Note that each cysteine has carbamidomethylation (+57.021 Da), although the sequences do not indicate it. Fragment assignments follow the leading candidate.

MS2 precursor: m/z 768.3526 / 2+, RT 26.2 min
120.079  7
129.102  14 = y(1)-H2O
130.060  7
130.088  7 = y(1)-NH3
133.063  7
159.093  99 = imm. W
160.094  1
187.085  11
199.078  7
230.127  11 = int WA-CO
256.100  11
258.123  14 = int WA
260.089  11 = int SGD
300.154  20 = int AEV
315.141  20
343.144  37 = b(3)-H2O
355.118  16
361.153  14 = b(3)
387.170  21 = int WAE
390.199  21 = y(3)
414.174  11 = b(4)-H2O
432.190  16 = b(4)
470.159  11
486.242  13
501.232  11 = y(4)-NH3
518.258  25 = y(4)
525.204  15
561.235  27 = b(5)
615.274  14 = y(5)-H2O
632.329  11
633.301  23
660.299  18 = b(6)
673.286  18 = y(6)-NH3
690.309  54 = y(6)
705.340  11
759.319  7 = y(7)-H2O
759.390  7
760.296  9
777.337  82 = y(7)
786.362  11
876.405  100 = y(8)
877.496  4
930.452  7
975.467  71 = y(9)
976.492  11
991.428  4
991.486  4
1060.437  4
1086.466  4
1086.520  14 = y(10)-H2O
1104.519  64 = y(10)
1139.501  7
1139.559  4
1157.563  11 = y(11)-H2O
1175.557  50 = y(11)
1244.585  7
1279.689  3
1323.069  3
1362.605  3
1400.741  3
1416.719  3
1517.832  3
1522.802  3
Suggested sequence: SSWAEVVSGDQQDK (0.99)
Modified residues: none
Chemical formula: C64H98N18O26
Explained intensity: 76%
Bond coverage: 8 of 13
Source protein: Poly(U)-specific endoribonuclease-B (LOC101494319, A0A1S2YS37)
Protein's organism: Cicer arietinum
Precursor neutral mass: 1534.691 Da
Residues whose order the peaks leave open: S1-W3, G9-D10, Q12-K14

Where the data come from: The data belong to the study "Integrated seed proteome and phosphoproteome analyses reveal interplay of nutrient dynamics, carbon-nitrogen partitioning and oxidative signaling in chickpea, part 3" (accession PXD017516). Material from Cicer arietinum was analysed. Digestion enzyme: trypsin. Acquisition instrument: TripleTOF 6600.